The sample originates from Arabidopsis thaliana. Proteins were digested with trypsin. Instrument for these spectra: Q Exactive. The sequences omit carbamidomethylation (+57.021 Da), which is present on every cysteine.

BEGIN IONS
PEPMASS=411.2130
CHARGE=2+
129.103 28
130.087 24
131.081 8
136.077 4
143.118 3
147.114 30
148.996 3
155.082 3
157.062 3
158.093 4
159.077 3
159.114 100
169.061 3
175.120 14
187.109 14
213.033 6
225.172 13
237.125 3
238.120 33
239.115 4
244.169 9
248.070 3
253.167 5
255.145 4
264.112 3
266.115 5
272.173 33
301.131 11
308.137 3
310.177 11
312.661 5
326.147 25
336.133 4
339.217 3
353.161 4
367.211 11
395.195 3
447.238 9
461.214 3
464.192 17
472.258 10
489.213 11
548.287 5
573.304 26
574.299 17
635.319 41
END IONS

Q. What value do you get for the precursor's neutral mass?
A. It is 820.411 Da, since (m/z − 1.00728) × 2 gives that value.

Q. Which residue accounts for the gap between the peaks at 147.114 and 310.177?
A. A residue mass of 163.063, that of tyrosine (Y), matches the observed gap of 163.063.

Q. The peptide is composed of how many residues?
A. 7 residues long.

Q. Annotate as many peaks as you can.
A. {"147.114": "y1 +K", "310.177": "y2 +Y", "447.238": "y3 +H", "548.287": "y4 +T", "635.319": "y5 +S", "187.109": "b2 +SV", "129.103": "y1-18", "130.087": "y1-17", "159.114": "a2", "239.115": "int(TH)", "301.131": "int(HY)", "308.137": "int(STH-18)", "326.147": "int(STH)", "489.213": "int(STHY)", "136.077": "Y immonium"}

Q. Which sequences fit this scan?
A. SVSTHYK
Probability: 99%

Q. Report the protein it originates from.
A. LysM domain-containing GPI-anchored protein 1 (LYM1, Q93ZH0), residues 107 to 113.

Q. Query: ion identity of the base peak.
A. m/z 159.114 is labelled a2, which refers to the first 2 residues (SV), charge 1+, minus CO.